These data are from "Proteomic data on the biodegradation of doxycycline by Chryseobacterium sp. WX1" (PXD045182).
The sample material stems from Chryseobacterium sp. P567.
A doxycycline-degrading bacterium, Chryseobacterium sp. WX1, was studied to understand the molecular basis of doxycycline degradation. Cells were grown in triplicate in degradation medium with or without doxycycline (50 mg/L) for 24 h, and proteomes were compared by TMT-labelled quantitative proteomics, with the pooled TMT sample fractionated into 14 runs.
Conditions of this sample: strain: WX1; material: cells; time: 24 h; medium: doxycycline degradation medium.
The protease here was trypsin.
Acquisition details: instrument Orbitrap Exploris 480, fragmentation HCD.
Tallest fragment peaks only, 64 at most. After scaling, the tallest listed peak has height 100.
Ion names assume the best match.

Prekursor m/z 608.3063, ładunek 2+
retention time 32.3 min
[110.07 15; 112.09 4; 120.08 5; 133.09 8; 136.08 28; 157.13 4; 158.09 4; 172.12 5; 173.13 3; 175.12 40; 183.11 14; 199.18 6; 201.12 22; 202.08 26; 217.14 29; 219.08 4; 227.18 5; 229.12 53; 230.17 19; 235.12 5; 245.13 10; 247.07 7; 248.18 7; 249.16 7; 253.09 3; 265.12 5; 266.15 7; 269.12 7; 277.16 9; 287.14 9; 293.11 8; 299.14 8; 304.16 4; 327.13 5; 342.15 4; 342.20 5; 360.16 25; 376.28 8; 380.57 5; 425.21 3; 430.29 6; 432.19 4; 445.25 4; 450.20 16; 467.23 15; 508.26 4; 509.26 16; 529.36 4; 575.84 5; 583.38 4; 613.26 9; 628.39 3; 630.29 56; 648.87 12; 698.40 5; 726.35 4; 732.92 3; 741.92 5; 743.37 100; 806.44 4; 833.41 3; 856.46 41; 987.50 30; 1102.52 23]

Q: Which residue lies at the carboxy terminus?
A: Arginine, R.

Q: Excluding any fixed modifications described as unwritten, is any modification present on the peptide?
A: None.

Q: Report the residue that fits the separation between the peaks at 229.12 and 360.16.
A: Measured gap 131.04 versus residue mass 131.04: a match to methionine (M).

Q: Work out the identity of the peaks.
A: y5 = 743.37, y4 = 630.29, b2 = 229.12, y6 = 856.46, y1 = 175.12, y7 = 987.50, internal MI-CO = 217.14, immonium Y = 136.08, b3 = 360.16, y8 = 1102.52, a2 = 201.12, y3-NH3 = 450.20, y3 = 467.23, internal MI = 245.13, internal IY = 277.16, y2-NH3 = 287.14, y4-NH3 = 613.26, internal YY-CO = 299.14, internal YE = 293.11, internal IY-CO = 249.16, internal DM = 247.07, internal II-CO = 199.18, internal YY = 327.13, internal YE-CO = 265.12, internal II = 227.18, y1-NH3 = 158.09, y5-NH3 = 726.35, internal DM-CO = 219.08, b3-H2O = 342.15, y2 = 304.16, immonium R-NH3 = 112.09

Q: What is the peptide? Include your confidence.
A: LDMIIYYER, probability 99%

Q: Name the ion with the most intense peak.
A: m/z 743.37 = y5; the last 5 residues (IYYER), charge 1+.